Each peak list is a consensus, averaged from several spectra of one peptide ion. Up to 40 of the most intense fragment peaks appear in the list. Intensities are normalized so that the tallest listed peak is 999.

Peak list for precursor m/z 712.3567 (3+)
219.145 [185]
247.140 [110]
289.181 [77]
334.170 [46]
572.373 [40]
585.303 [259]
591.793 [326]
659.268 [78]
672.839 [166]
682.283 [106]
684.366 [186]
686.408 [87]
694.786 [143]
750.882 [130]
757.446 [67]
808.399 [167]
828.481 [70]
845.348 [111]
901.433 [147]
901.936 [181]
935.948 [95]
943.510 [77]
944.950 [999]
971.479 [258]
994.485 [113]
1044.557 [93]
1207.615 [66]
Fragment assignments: y18^2 944.950; a2 219.145; y17^2 iso1 901.936; y16^2 808.399; y13^2 672.839; y17^2 901.433; y15^2 750.882; y19^2 994.485; b2 247.140; y18-H2O^2 935.948; y11 1044.557; y7 686.408; y3 289.181; y10 943.510; y9 828.481; y8 757.446; y12 1207.615; b3 334.170; y6 572.373
Possible peptides:
1. FVSWDGVHYTDAANALVAAK [99%]
PTMs: none; Formula: C98H143N25O29; Calculated mass: 2134.0484 Da; Matched intensity: 67%; Bond coverage: 14 of 19; Residues whose order the peaks leave open: G6-V7, A15-V17, A18-K20

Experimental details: The sample under study is from Zea mays. Acquired with CID fragmentation.